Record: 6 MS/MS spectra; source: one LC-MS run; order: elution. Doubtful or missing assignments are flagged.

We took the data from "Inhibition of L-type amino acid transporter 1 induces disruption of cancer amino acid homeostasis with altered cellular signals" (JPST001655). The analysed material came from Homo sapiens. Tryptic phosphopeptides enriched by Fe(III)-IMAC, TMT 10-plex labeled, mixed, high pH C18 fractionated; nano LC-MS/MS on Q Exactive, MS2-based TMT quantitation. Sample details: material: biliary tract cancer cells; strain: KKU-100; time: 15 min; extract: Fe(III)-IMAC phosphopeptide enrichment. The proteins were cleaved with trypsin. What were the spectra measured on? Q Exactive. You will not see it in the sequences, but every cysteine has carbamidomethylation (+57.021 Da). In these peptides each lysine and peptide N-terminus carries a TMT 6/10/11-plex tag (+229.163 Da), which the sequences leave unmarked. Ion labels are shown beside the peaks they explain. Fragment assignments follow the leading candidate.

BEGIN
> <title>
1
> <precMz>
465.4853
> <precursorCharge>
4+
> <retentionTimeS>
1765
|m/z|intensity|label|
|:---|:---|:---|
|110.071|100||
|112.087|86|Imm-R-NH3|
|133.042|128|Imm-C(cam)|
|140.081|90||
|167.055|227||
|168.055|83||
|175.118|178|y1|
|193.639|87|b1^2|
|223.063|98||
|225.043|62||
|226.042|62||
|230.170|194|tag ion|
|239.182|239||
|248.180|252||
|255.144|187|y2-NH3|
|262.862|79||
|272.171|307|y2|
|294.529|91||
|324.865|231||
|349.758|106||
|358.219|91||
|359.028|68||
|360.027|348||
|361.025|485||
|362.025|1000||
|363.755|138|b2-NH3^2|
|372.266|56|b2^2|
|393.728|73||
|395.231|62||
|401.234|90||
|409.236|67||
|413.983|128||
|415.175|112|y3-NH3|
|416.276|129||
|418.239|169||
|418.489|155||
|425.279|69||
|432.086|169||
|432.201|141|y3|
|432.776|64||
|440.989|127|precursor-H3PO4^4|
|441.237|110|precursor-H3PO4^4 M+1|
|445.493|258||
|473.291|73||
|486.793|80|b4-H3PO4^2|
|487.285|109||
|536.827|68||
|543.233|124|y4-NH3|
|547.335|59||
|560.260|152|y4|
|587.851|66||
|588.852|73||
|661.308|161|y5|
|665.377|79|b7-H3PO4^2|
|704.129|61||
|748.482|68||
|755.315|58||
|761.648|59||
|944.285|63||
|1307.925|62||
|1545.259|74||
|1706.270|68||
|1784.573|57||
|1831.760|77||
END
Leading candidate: RKCS(+79.97)QTQCPR, probability 99%
Calculated mass: 1857.9109 Da; Precursor error: +0.7 ppm; Share of listed intensity explained: 28%; Bond coverage: 7 of 9

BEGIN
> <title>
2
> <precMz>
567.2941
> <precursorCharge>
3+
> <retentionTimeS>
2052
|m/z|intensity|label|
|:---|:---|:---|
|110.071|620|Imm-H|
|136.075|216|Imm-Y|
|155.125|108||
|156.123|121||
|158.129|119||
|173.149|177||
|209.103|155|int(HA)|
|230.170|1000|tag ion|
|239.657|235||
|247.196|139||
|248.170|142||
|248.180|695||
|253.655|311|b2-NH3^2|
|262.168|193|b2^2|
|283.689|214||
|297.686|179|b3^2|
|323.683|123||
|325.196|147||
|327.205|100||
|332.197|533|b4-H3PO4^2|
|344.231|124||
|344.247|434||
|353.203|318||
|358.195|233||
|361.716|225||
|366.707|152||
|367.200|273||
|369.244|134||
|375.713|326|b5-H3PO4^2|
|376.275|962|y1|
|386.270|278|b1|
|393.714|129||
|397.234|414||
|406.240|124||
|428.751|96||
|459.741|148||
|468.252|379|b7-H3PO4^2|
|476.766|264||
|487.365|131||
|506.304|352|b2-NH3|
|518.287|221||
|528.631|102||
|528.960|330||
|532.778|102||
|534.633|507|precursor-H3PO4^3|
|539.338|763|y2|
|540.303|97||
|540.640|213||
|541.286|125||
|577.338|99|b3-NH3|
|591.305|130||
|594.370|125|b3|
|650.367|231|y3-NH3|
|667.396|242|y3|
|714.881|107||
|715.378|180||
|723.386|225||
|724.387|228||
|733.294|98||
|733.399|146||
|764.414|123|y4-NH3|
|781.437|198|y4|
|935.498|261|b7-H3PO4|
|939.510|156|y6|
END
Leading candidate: RHAS(+79.97)SANQYK, probability 98%
Calculated mass: 1698.8609 Da; Precursor error: -0.2 ppm; Share of listed intensity explained: 51%; Bond coverage: 8 of 9

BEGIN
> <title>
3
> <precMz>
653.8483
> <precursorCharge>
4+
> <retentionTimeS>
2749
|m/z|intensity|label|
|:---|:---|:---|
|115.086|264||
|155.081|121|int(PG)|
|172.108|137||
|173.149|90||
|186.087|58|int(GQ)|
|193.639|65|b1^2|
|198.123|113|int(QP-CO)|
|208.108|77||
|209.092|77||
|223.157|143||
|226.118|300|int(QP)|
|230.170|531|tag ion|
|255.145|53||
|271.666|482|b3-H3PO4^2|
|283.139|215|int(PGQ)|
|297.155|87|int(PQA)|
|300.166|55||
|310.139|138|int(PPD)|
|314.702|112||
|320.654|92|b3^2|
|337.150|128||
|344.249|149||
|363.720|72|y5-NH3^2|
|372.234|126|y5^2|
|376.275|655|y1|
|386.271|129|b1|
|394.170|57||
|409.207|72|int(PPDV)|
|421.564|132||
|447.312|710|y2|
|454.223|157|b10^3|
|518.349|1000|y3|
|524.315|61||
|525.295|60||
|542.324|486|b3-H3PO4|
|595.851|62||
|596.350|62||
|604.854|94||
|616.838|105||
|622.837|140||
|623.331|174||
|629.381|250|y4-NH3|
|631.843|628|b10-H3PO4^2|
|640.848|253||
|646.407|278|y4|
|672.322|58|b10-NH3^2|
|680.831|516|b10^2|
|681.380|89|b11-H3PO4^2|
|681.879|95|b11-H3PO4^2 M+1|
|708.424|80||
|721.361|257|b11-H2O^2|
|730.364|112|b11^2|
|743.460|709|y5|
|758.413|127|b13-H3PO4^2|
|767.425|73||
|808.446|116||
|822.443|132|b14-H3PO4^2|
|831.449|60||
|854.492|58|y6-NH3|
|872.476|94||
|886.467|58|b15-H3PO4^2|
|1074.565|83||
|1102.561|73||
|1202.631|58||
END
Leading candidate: RSS(+79.97)PSARPPDVPGQQPQAAK, probability 90%; or RS(+79.97)SPSARPPDVPGQQPQAAK, probability 10%
Same sequence; the site is what is uncertain.
Calculated mass: 2611.3637 Da; Precursor error: +0.1 ppm; Share of listed intensity explained: 74%; Bond coverage: 9 of 19

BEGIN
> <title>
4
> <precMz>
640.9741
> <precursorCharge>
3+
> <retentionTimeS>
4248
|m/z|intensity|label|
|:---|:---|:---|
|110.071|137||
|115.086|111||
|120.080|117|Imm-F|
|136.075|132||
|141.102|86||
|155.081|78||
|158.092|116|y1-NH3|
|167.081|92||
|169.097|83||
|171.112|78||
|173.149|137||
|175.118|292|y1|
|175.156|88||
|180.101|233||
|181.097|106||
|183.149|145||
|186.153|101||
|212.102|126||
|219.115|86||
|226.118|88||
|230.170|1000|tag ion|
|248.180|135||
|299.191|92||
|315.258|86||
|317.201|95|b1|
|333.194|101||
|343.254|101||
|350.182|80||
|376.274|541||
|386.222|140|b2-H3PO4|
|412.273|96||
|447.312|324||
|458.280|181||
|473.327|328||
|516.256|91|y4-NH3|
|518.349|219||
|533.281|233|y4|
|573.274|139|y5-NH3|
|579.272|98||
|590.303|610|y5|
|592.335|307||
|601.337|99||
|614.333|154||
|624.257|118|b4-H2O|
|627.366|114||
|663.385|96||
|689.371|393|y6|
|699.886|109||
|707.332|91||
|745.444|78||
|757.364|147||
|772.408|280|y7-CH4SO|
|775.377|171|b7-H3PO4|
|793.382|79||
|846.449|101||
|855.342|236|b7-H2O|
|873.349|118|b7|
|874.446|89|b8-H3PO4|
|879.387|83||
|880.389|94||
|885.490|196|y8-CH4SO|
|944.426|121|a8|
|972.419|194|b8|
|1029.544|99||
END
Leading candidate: SS(+79.97)GTSSGVLM(+15.99)VGPNFR, probability 70%; or S(+79.97)SGTSSGVLM(+15.99)VGPNFR, probability 15%; or SSGTS(+79.97)SGVLM(+15.99)VGPNFR, probability 5%; or SSGT(+79.97)SSGVLM(+15.99)VGPNFR, probability 5%
Same sequence; the site is what is uncertain.

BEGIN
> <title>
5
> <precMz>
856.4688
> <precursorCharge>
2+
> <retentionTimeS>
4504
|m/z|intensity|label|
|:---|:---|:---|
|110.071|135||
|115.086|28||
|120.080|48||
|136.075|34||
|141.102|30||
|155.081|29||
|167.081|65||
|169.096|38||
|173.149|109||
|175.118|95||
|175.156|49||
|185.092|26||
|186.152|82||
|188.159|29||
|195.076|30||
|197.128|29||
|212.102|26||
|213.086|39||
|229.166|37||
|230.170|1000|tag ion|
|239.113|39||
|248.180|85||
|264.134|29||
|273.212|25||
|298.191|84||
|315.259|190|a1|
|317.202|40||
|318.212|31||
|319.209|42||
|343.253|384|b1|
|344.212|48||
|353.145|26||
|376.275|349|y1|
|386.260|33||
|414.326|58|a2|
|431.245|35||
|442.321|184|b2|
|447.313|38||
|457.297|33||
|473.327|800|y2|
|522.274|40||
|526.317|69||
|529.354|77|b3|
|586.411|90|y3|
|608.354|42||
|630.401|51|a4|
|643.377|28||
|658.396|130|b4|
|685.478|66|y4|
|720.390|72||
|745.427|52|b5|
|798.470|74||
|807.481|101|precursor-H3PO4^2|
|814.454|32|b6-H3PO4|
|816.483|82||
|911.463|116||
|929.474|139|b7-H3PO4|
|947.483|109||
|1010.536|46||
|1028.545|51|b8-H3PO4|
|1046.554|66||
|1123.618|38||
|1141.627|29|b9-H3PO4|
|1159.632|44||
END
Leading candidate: LVSESS(+79.97)DVLPK, probability 95%
Calculated mass: 1710.9211 Da; Precursor error: +1.2 ppm; Share of listed intensity explained: 61%; Bond coverage: 9 of 10

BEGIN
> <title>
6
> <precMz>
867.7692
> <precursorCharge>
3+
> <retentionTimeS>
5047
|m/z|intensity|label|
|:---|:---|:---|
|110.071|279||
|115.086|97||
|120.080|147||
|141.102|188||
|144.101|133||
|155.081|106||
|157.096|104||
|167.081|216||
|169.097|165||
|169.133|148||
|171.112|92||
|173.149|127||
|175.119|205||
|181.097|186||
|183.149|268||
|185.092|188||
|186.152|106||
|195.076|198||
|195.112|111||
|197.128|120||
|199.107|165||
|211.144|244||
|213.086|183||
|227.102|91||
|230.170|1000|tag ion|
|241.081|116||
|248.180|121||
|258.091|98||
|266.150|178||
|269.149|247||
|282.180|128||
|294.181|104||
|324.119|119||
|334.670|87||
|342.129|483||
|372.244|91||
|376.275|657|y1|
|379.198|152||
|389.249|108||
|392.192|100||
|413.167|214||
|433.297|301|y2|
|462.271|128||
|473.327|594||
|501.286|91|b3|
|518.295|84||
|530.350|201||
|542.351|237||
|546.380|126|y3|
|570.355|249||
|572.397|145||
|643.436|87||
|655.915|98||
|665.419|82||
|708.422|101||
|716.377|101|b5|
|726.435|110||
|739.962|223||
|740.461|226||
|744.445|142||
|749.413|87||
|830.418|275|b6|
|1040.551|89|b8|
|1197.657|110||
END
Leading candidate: VGDSQNPLLSDGDLS(+79.97)TM(+15.99)IGK, probability 45%; or VGDSQNPLLSDGDLST(+79.97)M(+15.99)IGK, probability 25%; or VGDSQNPLLS(+79.97)DGDLSTM(+15.99)IGK, probability 20%
Same sequence; the site is what is uncertain.